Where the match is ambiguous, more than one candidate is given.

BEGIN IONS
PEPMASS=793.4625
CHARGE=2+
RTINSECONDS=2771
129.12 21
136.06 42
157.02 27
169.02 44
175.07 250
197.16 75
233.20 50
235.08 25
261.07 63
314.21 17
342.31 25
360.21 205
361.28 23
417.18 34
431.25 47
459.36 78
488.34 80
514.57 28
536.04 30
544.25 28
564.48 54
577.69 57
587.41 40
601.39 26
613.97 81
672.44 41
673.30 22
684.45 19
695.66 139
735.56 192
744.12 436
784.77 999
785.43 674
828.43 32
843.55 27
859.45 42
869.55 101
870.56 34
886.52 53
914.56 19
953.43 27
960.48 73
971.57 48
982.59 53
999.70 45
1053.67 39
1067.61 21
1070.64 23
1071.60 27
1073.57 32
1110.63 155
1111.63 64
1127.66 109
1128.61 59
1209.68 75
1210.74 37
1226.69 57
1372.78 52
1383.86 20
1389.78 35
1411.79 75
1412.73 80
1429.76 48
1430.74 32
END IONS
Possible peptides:
#1 VPYVGALQGGLTVRR | near certain, 99%
Theoretical neutral mass: 1584.9100 Da
Mass error: +0.3 ppm
Explained intensity: 81%
Cleavages seen: 9 of 14
Interpreted peaks: y(1) at 175.07; y(8) at 886.52; y(9) at 999.70; y(10) at 1070.64; y(11) at 1127.66; y(11)^2 at 564.48; y(12) at 1226.69; y(12)^2 at 613.97; y(13) at 1389.78; y(13)^2 at 695.66; y(14)^2 at 744.12; b(2) at 197.16; b(3) at 360.21; b(4) at 459.36; b(6) at 587.41; b(8) at 828.43; b(14) at 1411.79; y(1)-H2O at 157.02; y(2)-NH3 at 314.21; y(6)-NH3 at 684.45; y(8)-NH3 at 869.55; y(9)-NH3 at 982.59; y(10)-NH3 at 1053.67; y(11)-NH3 at 1110.63; y(12)-NH3 at 1209.68; y(13)-NH3 at 1372.78; b(3)-H2O at 342.31; a(4) at 431.25; a(5) at 488.34; a(7) at 672.44; a(10) at 914.56; a(14) at 1383.86; p-H2O^2 at 784.77; p-NH3^2 at 785.43; Imm-Y at 136.06; b(3) 13C at 361.28; y(8)-NH3 13C at 870.56; y(11)-NH3 13C at 1111.63; y(12)-NH3 13C at 1210.74; b(14) 13C at 1412.73

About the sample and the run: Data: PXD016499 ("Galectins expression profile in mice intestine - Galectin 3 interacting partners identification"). The material is from Mus musculus. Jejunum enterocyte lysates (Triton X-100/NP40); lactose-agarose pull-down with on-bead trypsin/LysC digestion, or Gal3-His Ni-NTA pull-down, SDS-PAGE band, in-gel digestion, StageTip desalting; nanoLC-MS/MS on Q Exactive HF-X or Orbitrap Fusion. Sample conditions: strain: C57BL/6; material: jejunum enterocytes. Proteolysis: trypsin. Fragmentation by HCD. Fragment masses are of low resolution, good to about 0.5 m/z.